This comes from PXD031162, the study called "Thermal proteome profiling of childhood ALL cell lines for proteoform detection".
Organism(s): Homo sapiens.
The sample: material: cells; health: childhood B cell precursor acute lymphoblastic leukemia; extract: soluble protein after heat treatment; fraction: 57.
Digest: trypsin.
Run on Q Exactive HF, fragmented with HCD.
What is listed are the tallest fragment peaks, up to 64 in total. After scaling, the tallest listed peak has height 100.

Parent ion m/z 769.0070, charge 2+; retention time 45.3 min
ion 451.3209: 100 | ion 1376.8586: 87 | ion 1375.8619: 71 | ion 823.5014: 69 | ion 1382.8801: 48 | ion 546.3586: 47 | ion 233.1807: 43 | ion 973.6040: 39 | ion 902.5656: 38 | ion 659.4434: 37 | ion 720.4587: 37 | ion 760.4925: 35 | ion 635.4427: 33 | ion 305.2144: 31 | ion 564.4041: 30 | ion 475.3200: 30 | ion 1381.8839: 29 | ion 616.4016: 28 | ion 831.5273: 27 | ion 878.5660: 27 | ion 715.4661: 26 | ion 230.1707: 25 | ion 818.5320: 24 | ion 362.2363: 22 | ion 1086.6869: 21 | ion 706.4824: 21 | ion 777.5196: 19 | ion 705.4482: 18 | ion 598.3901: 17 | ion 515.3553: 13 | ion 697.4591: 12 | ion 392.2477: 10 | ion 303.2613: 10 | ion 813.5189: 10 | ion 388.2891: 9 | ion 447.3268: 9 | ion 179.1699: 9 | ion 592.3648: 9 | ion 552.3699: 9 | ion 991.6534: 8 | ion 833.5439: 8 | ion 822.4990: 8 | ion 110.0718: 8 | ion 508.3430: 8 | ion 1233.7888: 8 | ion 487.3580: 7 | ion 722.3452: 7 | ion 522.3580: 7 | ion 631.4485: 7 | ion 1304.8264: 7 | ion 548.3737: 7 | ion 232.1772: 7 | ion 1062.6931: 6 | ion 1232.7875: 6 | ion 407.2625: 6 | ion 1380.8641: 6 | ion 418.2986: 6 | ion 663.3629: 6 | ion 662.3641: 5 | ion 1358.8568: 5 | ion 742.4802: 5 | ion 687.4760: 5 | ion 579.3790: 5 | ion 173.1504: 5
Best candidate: (tmtpro)-GLALTAAAIK(tmtpro) (prob. 0.99)
Mods: a TMTpro tag on the N-terminus and a TMTpro tag on K10
Molecular formula: C58[13C]14H127N13[15N]4O18
Monoisotopic mass: 1535.9896 Da
Explained intensity: 45%
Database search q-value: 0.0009
Protein match: Sorting nexin-29 (SNX29, Q8TEQ0)
Measured neutral mass: 1535.999 Da
Fragment matches:
- y1, 451.3209
- b3, 546.3586
- b8, 973.6040
- b7, 902.5656
- b4, 659.4434
- b5, 760.4925
- y3, 635.4427
- intact tag, 305.2144
- y2, 564.4041
- b2, 475.3200
- b6, 831.5273
- y6, 878.5660
- b1, 362.2363
- b9, 1086.6869
- y4, 706.4824
- y5, 777.5196
- b6-H2O, 813.5189
- a2, 447.3268
- y7, 991.6534
- a4, 631.4485
- y8, 1062.6931
- b5-H2O, 742.4802
- y9-H2O²⁺, 579.3790